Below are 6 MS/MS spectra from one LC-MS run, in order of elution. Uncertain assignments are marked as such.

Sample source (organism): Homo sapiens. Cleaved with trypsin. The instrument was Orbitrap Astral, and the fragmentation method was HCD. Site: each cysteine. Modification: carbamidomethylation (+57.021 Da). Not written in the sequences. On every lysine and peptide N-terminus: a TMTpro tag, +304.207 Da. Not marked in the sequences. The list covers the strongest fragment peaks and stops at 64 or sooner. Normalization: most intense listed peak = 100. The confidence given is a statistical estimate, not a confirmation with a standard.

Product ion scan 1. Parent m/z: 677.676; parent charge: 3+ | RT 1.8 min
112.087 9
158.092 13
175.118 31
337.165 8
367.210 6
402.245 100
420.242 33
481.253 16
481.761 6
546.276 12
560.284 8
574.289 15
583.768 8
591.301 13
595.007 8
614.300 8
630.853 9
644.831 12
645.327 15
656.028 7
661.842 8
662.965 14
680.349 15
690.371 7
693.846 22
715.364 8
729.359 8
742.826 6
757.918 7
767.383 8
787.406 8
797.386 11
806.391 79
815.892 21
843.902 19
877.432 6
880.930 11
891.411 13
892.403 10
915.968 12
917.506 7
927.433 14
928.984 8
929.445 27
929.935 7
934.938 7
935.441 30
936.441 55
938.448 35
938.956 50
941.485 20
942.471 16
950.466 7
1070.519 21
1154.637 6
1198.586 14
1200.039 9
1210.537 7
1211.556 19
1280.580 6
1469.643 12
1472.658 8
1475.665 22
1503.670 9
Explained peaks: 175.118 is y1, 402.245 is y4, 574.289 is y6, 645.327 is y7, 787.406 is y9, 941.485 is y11, 1070.519 is y12, 806.391 is y18++, 420.242 is b1, 591.301 is b4, 690.371 is b5, 481.253 is b7++, 693.846 is b12++, 729.359 is b13++, 843.902 is b16++, 158.092 is y1-NH3, 797.386 is y18-H2O++, 614.300 is b10-NH3++, 112.087 is imm. R-NH3
Call: DGGGVRDEGPAAAGDGLGR
Conf.: 99%
Close rivals: none in contention

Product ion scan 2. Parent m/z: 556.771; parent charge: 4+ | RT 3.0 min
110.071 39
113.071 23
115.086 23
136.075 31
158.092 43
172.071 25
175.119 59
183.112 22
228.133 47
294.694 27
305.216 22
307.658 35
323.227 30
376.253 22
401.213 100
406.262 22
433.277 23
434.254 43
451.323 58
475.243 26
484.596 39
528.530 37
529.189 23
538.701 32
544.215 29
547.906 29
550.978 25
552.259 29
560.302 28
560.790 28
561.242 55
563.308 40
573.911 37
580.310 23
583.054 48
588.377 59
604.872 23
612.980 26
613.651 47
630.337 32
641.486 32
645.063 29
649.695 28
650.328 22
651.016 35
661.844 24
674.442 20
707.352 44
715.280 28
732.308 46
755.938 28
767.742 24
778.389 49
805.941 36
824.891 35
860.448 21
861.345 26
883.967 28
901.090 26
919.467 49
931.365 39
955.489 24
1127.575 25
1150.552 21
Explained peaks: 175.119 is y1, 401.213 is y3, 561.242 is y4, 732.308 is y6, 861.345 is y7, 434.254 is b1, 650.328 is b3, 707.352 is b4, 778.389 is b5, 158.092 is y1-NH3, 544.215 is y4-NH3, 715.280 is y6-NH3, 931.365 is y8-NH3, 406.262 is a1, 552.259 is prec-NH3++++, 305.216 is cleaved tag
Call: EESGARIN[Deamidated]ISEGNCPER picked at isotope +1
Conf.: 90%
Close rivals: none in contention

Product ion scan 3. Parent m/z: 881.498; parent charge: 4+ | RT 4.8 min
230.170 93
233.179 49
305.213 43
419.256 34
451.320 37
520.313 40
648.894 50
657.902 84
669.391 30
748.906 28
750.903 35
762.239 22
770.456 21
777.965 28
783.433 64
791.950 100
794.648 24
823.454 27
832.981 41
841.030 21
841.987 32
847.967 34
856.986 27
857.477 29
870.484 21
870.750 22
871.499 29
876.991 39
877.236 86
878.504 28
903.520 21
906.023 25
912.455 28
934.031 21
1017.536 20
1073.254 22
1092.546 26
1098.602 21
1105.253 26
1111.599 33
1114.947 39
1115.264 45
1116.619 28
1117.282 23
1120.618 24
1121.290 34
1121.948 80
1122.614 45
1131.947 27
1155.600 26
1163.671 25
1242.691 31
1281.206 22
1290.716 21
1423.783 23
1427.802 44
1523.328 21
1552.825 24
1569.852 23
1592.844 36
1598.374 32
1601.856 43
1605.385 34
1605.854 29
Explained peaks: 451.320 is y1, 669.391 is y3, 783.433 is y4, 657.902 is y6++, 856.986 is y10++, 419.256 is b1, 520.313 is b2, 648.894 is b7++, 791.950 is b10++, 934.031 is b13++, 847.967 is y10-H2O++, 832.981 is b11-NH3++, 876.991 is prec-NH3++++, 305.213 is cleaved tag, 877.236 is prec-NH3++++ 13C
Call: NTSKGTVTGQVQGPEDKVNSMK picked at isotope +1
Conf.: 90%
Close rivals: none in contention

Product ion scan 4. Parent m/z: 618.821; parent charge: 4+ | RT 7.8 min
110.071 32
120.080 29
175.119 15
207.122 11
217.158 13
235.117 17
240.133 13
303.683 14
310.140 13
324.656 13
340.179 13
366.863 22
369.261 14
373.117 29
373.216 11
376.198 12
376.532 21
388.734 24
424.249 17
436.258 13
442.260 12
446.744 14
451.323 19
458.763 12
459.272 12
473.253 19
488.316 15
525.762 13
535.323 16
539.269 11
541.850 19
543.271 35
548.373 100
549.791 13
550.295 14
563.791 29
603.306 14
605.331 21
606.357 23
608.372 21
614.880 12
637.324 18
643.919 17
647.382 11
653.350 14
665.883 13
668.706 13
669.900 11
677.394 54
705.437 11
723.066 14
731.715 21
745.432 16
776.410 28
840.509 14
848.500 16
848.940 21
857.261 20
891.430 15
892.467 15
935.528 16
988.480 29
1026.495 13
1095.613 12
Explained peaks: 175.119 is y1, 488.316 is y4, 776.410 is y6, 891.430 is y7, 988.480 is y8, 543.271 is y9++, 608.372 is b3, 745.432 is b4, 373.216 is b4++, 892.467 is b5, 446.744 is b5++, 563.791 is b7++, 376.198 is b7+++, 637.324 is b8++, 310.140 is int(PPD), 373.117 is int(PDC), 110.071 is imm. H, 120.080 is imm. F, 376.532 is b7+++ 13C
Call: GVFHM[Oxidation]PHFIPPDCQSLLR picked at isotope +1
Conf.: 98%
Close rivals: none in contention

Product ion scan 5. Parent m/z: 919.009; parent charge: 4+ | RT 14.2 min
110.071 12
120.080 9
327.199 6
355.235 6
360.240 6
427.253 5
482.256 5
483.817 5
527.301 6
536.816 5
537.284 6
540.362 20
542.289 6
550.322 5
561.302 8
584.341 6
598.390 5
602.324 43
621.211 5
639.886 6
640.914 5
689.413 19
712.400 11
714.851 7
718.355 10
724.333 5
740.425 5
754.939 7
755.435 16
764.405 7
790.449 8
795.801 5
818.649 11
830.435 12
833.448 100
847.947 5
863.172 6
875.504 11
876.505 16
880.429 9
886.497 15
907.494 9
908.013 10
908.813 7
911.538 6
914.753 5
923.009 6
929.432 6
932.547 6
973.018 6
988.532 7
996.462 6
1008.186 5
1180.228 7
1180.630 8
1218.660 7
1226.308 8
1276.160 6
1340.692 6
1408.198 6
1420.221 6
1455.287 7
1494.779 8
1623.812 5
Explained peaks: 602.324 is y6, 830.435 is y8, 689.413 is b7++, 754.939 is b8++, 790.449 is b9++, 875.504 is b11++, 110.071 is imm. H, 755.435 is b8++ 13C
Call: KDLLPSDMAVALLEAQAGTGHIIDPATSAR picked at isotope +3
Conf.: 60%
Close rivals: something else 40%

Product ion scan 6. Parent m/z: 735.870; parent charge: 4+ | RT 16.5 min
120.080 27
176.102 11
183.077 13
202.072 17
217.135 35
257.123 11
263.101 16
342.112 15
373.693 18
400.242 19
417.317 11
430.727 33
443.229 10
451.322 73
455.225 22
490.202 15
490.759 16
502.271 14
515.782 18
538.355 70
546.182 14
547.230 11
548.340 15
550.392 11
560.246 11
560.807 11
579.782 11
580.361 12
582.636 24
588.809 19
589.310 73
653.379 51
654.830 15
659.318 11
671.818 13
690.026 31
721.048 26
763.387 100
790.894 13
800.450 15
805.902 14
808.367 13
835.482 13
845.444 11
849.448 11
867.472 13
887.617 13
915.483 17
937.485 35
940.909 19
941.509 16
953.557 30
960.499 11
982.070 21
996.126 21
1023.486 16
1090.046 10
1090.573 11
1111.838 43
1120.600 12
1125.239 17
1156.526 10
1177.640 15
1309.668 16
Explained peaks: 451.322 is y1, 538.355 is y2, 653.379 is y3, 800.450 is y4, 915.483 is y5, 763.387 is b5, 1120.600 is b8, 1177.640 is b9, 120.080 is imm. F
Call: AGQSDPFLGMIMGLGGGMDFDSK picked at isotope +1
Conf.: 90%
Close rivals: none in contention